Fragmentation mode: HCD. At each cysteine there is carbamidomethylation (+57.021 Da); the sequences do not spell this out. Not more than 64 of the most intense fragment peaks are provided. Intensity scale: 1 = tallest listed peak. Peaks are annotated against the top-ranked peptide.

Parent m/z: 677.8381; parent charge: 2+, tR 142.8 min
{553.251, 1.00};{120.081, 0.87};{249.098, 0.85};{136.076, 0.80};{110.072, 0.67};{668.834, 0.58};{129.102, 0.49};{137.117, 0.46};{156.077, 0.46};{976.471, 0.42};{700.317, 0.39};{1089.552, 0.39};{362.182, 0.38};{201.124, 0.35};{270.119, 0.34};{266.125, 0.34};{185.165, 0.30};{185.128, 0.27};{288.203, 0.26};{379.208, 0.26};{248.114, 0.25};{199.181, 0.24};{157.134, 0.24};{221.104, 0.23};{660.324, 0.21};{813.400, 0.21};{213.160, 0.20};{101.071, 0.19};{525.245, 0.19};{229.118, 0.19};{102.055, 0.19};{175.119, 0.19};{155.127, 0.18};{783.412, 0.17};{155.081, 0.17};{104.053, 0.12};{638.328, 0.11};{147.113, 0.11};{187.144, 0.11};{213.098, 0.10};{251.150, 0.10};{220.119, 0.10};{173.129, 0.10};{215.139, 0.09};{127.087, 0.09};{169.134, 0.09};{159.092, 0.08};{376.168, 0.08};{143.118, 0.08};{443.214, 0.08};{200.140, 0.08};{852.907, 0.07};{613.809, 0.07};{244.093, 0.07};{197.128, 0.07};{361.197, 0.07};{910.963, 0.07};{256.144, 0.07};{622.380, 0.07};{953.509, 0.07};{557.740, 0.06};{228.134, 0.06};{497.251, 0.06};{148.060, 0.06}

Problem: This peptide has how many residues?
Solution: 11 amino acid residues.

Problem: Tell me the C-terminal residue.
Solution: Histidine [H].

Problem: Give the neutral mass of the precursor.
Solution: First m/z − 1.00728, then × 2: 1353.662 Da.

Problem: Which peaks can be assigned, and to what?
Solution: 101.071 a1, 110.072 immonium H, 120.081 immonium F, 136.076 immonium Y, 156.077 y1, 159.092 immonium W, 213.098 y2, 248.114 b2-H2O, 249.098 b2-NH3, 251.150 internal-HL, 266.125 b2, 270.119 y3, 361.197 b3-H2O, 362.182 b3-NH3, 379.208 b3, 525.245 b4-NH3, 553.251 y5, 613.809 y10++, 638.328 b5-NH3, 668.834 precursor-H2O++, 700.317 y6, 813.400 y7, 976.471 y8, 1089.552 y9

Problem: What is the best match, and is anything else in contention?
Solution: QHLYIFPWGGH (99%)